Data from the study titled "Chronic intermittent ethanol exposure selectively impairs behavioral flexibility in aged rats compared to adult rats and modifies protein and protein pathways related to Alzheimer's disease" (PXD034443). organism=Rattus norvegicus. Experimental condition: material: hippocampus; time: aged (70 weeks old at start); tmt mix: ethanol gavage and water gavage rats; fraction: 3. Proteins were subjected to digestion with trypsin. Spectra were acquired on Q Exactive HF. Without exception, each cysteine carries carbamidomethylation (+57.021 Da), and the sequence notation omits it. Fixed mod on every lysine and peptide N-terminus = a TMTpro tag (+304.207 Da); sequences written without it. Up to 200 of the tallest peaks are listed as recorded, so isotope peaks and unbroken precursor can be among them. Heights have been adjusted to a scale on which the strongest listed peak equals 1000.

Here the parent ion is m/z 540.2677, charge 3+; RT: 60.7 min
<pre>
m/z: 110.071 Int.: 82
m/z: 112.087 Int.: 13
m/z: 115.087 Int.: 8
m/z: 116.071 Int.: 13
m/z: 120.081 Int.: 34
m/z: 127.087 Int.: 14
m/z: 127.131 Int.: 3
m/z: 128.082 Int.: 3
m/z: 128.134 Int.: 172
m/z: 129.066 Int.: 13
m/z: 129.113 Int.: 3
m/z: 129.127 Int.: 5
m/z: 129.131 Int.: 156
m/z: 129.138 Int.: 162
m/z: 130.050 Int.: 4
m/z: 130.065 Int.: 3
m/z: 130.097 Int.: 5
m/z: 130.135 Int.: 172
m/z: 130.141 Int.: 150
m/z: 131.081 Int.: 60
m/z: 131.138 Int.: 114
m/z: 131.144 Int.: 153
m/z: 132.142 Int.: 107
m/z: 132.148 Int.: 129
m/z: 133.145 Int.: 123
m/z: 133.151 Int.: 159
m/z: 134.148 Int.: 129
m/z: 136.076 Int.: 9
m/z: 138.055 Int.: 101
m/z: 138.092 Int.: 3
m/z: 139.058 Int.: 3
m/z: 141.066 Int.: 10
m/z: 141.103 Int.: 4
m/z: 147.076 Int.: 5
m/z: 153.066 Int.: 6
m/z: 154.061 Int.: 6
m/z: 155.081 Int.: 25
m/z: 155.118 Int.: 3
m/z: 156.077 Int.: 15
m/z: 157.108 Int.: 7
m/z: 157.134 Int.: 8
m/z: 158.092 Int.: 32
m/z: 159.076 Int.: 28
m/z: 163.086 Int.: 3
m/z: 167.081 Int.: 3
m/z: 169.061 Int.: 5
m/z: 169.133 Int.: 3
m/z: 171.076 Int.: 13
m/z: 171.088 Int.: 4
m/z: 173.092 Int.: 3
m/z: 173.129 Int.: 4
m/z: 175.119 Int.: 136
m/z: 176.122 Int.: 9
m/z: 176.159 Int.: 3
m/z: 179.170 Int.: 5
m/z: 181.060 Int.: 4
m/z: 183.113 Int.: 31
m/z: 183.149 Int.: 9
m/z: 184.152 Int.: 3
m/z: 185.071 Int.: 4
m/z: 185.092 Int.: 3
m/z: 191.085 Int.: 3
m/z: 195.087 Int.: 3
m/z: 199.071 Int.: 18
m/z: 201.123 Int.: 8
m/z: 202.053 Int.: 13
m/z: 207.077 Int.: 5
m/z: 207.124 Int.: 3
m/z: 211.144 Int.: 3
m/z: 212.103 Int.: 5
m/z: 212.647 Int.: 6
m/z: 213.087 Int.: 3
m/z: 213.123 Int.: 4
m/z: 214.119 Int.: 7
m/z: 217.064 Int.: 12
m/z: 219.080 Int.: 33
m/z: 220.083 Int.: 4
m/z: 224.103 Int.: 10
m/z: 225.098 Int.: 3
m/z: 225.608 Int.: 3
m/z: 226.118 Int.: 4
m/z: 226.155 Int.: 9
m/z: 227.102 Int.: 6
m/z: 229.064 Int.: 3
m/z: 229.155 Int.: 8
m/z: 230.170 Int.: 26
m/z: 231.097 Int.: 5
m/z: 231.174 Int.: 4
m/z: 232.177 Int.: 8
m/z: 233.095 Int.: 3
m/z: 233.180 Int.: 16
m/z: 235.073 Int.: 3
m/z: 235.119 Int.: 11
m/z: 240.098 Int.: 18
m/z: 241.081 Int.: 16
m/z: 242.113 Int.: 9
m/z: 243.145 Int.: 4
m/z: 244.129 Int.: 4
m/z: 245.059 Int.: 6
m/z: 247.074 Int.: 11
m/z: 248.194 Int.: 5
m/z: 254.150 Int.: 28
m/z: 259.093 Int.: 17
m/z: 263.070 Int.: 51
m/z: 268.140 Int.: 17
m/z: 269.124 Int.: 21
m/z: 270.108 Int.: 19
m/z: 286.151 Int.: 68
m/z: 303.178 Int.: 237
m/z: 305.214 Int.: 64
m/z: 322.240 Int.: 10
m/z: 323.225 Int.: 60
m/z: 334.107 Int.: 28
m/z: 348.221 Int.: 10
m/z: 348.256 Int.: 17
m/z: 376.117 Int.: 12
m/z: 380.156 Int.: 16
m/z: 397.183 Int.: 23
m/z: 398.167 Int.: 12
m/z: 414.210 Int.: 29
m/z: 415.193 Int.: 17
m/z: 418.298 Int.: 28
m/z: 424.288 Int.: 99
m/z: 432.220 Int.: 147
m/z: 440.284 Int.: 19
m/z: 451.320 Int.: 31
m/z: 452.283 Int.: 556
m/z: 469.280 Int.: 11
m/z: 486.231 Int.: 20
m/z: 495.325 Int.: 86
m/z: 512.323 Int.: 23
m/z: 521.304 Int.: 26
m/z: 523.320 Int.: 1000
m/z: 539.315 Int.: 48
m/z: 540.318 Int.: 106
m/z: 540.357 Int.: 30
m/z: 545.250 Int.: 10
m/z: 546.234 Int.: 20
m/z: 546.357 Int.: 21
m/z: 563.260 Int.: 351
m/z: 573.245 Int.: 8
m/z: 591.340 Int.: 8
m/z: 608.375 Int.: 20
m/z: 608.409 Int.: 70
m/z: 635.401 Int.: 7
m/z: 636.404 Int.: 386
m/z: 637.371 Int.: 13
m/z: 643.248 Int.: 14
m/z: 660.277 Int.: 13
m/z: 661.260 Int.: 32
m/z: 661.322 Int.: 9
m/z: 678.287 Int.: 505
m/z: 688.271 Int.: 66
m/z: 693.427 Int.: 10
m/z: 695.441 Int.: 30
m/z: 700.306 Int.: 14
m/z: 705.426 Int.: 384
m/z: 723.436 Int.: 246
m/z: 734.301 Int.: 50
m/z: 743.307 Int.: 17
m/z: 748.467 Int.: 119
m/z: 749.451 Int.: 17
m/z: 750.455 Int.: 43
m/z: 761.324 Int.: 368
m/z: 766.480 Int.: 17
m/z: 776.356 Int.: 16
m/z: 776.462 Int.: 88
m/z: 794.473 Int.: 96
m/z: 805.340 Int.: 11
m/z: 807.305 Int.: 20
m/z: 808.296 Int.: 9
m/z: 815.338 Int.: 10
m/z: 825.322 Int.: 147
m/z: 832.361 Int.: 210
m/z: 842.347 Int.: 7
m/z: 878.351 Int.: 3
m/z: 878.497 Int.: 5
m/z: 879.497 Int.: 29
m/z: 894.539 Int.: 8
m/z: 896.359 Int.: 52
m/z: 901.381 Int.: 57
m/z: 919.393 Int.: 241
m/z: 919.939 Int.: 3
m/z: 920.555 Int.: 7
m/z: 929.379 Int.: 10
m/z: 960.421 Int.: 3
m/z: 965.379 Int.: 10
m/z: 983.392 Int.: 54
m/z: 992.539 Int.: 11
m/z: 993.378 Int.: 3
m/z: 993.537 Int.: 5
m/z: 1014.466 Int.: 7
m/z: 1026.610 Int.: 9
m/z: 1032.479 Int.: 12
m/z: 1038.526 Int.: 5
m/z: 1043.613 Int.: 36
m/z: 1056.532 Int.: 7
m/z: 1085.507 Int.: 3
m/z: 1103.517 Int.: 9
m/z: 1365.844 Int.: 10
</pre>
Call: FALSAM[Oxidation]DMEQR, 0.99
Formula: C62[13C]7H112N16[15N]2O22S2; Mass error: -0.2 ppm; Cleavages seen: 10 of 10; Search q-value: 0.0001; Protein match: Glutaminase kidney isoform, mitochondrial (Gls, P13264)
Assignments:
523.320 → b2
452.283 → b1
678.287 → y5
636.404 → b3
705.426 → b4-18
761.324 → y6-64
563.260 → y4
723.436 → b4
919.393 → y8-64
303.178 → y2
832.361 → y7-64
128.134 → reporter
130.135 → reporter
129.138 → reporter
133.151 → reporter
129.131 → reporter
131.144 → reporter
130.141 → reporter
432.220 → y3
825.322 → y6
175.119 → y1
132.148 → reporter
134.148 → reporter
133.145 → reporter
131.138 → reporter
132.142 → reporter
424.288 → a1
794.473 → b5
776.462 → b5-18
495.325 → a2
608.409 → a3
286.151 → y2-17
305.214 → cleaved tag
131.081 → int SA-28
983.392 → y8
896.359 → y7
263.070 → int M[Oxidation]D
120.081 → F immonium
219.080 → int AM[Oxidation]
158.092 → y1-17
661.260 → y5-17
183.113 → int LS-18
695.441 → a4
414.210 → y3-18
159.076 → int SA
334.107 → int AM[Oxidation]D
546.234 → y4-17
807.305 → y6-18
766.480 → a5
415.193 → y3-17
660.277 → y5-18
112.087 → R-17 immonium
1032.479 → y9-64
376.117 → int DME
992.539 → b7-64
247.074 → int DM
965.379 → y8-18
141.066 → int SA-18
545.250 → y4-18
1103.517 → y10-64
176.122 → y1 13C
808.296 → y6-17
201.123 → int LS
1056.532 → b7
157.108 → y1-18
1038.526 → b7-18
993.537 → b7-64 13C
129.127 → reporter
220.083 → int AM[Oxidation] 13C
173.129 → int LS-28
878.351 → y7-18
235.073 → int M[Oxidation]D-28
129.113 → R immonium
191.085 → int AM[Oxidation]-28
127.131 → reporter